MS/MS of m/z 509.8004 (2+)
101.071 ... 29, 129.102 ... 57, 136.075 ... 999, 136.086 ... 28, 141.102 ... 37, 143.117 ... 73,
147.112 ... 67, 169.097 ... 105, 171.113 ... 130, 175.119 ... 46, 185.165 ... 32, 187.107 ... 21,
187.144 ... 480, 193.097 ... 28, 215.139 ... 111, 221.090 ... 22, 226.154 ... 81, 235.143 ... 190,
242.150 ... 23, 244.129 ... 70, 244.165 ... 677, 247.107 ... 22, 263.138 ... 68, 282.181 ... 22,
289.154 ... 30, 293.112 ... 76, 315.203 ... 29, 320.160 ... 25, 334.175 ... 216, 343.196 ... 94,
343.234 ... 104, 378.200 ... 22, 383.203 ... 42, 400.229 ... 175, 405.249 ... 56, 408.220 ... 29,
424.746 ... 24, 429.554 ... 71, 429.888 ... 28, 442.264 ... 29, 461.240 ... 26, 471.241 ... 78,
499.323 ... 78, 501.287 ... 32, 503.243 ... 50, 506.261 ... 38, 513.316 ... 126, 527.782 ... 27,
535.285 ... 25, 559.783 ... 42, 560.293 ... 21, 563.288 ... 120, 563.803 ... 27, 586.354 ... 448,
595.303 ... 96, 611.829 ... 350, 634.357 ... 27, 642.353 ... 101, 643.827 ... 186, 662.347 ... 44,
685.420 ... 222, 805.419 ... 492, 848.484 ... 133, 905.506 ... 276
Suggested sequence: LGYVSGVVPK
Confidence: 0.99
Next best: nothing close
Modifications: none
Chemical formula: C48H79N11O13
Calculated mass: 1017.5859 Da
Precursor mass error: +0.4 ppm
Backbone bonds with an ion: 8 of 9
Order taken from the database: G6-V7
Ion assignments:
101.071 ... 29 (?), 129.102 ... 57 (y1-H2O), 136.075 ... 999 (imm Y), 136.086 ... 28 (?), 141.102 ... 37 (?), 143.117 ... 73 (a2),
147.112 ... 67 (y1), 169.097 ... 105 (internal VS-H2O), 171.113 ... 130 (b2), 175.119 ... 46 (?), 185.165 ... 32 (?), 187.107 ... 21 (internal VS),
187.144 ... 480 (?), 193.097 ... 28 (internal GY-CO), 215.139 ... 111 (?), 221.090 ... 22 (internal GY), 226.154 ... 81 (y2-H2O), 235.143 ... 190 (internal YV-CO),
242.150 ... 23 (?), 244.129 ... 70 (internal VSG), 244.165 ... 677 (y2), 247.107 ... 22 (?), 263.138 ... 68 (internal YV), 282.181 ... 22 (?),
289.154 ... 30 (?), 293.112 ... 76 (?), 315.203 ... 29 (?), 320.160 ... 25 (internal GYV), 334.175 ... 216 (b3), 343.196 ... 94 (internal VSGV),
343.234 ... 104 (y3), 378.200 ... 22 (?), 383.203 ... 42 (?), 400.229 ... 175 (?), 405.249 ... 56 (?), 408.220 ... 29 (?),
424.746 ... 24 (y8 2+), 429.554 ... 71 (?), 429.888 ... 28 (?), 442.264 ... 29 (?), 461.240 ... 26 (?), 471.241 ... 78 (?),
499.323 ... 78 (y5), 501.287 ... 32 (precursor-NH3 2+), 503.243 ... 50 (?), 506.261 ... 38 (?), 513.316 ... 126 (?), 527.782 ... 27 (?),
535.285 ... 25 (?), 559.783 ... 42 (?), 560.293 ... 21 (?), 563.288 ... 120 (?), 563.803 ... 27 (?), 586.354 ... 448 (y6),
595.303 ... 96 (?), 611.829 ... 350 (?), 634.357 ... 27 (?), 642.353 ... 101 (?), 643.827 ... 186 (?), 662.347 ... 44 (?),
685.420 ... 222 (y7), 805.419 ... 492 (?), 848.484 ... 133 (y8), 905.506 ... 276 (y9)

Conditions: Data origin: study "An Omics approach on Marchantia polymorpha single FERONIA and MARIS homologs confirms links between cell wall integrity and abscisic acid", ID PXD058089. Organism: Marchantia polymorpha. The proteins had been digested by trypsin. Peptides were fragmented with HCD and the spectra were recorded on Q Exactive Plus.